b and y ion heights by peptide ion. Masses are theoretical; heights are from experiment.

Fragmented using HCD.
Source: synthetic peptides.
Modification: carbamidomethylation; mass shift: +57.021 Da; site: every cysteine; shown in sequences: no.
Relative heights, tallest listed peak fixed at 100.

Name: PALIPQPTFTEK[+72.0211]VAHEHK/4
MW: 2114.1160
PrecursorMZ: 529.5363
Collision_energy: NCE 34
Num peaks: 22
147.113 24 y1
169.097 33 b2
282.181 100 b3
284.172 17 y2
395.265 83 b4
413.214 5 y3
460.751 3 y7^2+
492.318 21 b5
499.256 6 y12^3+
550.273 12 y4
575.796 16 y9^2+
620.377 9 b6
621.310 25 y5
649.330 16 y10^2+
699.854 13 y11^2+
720.379 14 y6
748.381 24 y12^2+
916.483 4 b16^2+
920.495 15 y7
1049.537 7 y8
1150.585 13 y9
1297.654 10 y10

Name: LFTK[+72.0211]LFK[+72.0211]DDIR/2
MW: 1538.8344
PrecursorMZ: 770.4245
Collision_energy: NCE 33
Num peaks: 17
175.119 15 y1
261.160 23 b2
288.203 65 y2
362.207 5 b3
403.230 15 y3
489.766 1 y7^2+
518.257 16 y4
562.324 6 b4
589.824 4 y8^2+
640.348 1 y9^2+
675.408 2 b5
718.373 35 y5
865.441 100 y6
978.525 97 y7
1178.642 36 y8
1279.689 57 y9
1426.758 5 y10

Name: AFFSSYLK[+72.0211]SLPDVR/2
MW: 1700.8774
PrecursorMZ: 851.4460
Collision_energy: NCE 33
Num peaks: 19
175.119 25 y1
219.113 30 b2
274.187 100 y2
366.181 9 b3
389.214 3 y3
443.753 1 y7^2+
453.213 3 b4
486.267 44 y4
540.245 2 b5
599.351 13 y5
686.383 51 y6
703.309 3 b6
816.393 2 b7
886.499 54 y7
999.583 45 y8
1162.647 33 y9
1249.679 32 y10
1336.711 36 y11
1483.779 16 y12

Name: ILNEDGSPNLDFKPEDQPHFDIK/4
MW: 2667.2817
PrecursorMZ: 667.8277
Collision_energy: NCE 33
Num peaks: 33
147.113 31 y1
227.175 44 b2
260.197 72 y2
330.179 3 y5^2+
341.218 15 b3
375.224 9 y3
378.706 5 y6^2+
470.261 3 b4
522.292 11 y4
613.296 23 y10^2+
642.309 2 b6
647.323 42 y16^3+
659.351 4 y5
676.334 7 y17^3+
677.344 9 y11^2+
750.878 15 y12^2+
756.404 31 y6
770.886 6 b14^2+
808.391 13 y13^2+
841.399 34 b22^3+
864.933 16 y14^2+
884.462 8 y7
921.955 12 y15^2+
970.481 69 y16^2+
999.489 19 y8
1013.997 8 y17^2+
1042.508 15 y18^2+
1100.021 19 y19^2+
1128.532 5 y9
1225.585 100 y10
1353.680 9 y11
1500.748 6 y12
1615.775 4 y13

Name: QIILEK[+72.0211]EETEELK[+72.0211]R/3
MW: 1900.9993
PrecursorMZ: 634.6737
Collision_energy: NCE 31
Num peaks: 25
175.119 100 y1
188.121 3 y2^2+
242.150 16 b2
244.663 2 y3^2+
309.184 1 y4^2+
355.234 18 b3
373.706 1 y5^2+
375.235 33 y2
424.230 1 y6^2+
468.318 6 b4
488.319 31 y3
597.361 11 b5
617.362 55 y4
746.404 28 y5
764.393 2 b12^2+
797.477 7 b6
847.452 32 y6
887.478 1 y13^2+
926.519 2 b7
976.495 8 y7
1055.562 1 b8
1105.537 5 y8
1156.610 2 b9
1285.652 1 b10
1434.696 1 y10

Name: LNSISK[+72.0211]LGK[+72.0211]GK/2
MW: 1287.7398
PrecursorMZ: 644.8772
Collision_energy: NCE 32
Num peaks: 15
147.113 28 y1
204.134 1 y2
228.134 3 b2
315.166 100 b3
387.740 1 y6^2+
428.250 6 b4
487.798 1 y8^2+
515.282 5 b5
531.314 4 y9^2+
571.824 1 b10^2+
574.356 30 y5
715.398 1 b6
774.472 24 y6
828.483 4 b7
974.588 29 y8

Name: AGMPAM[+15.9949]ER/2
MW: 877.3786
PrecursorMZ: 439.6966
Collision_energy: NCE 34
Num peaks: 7
129.066 4 b2
175.119 100 y1
304.162 4 y2
428.196 5 b5
451.197 9 y3
522.234 7 y4
619.287 6 y5

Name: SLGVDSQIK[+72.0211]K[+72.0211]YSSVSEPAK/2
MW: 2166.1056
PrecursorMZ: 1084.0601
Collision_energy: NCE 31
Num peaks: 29
147.113 5 y1
201.123 48 b2
218.150 5 y2
258.145 46 b3
315.203 100 y3
357.213 28 b4
444.245 14 y4
472.240 24 b5
531.277 49 y5
559.272 4 b6
600.827 5 b10^2+
630.346 14 y6
684.356 6 y11^2+
687.331 18 b7
717.378 27 y7
769.391 1 b13^2+
800.415 26 b8
804.410 57 y8
848.444 14 y14^2+
967.473 67 y9
1000.531 12 b9
1167.589 59 y10
1200.647 9 b10
1367.705 83 y11
1480.789 74 y12
1608.848 16 y13
1695.880 15 y14
1810.907 18 y15
1966.997 3 y17

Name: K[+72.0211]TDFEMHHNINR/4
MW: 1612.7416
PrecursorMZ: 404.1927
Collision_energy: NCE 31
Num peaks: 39
175.119 28 y1
201.627 3 y3^2+
258.648 1 y4^2+
264.140 2 y6^3+
282.637 1 b4^2+
289.162 77 y2
302.171 40 b2
307.821 16 y7^3+
321.141 1 b7^3+
327.178 49 y5^2+
347.158 3 b5^2+
350.835 1 y8^3+
366.827 4 b8^3+
395.707 100 y6^2+
399.858 16 y9^3+
402.246 29 y3
404.842 4 b9^3+
417.198 82 b3
438.200 9 y10^3+
461.227 65 y7^2+
471.882 9 y11^3+
481.208 3 b7^2+
516.289 48 y4
525.749 45 y8^2+
549.737 10 b8^2+
564.266 26 b4
599.283 59 y9^2+
606.759 9 b9^2+
653.348 79 y5
656.796 20 y10^2+
693.309 9 b5
707.320 2 y11^2+
720.322 1 b11^2+
790.407 8 y6
824.349 1 b6
921.447 3 y7
961.408 5 b7
1050.490 1 y8
1098.467 1 b8

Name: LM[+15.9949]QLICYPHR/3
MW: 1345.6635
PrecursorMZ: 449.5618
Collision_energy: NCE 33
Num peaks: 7
175.119 64 y1
261.127 19 b2
312.178 14 y2
389.185 27 b3
409.231 100 y3
502.269 17 b4
572.294 37 y4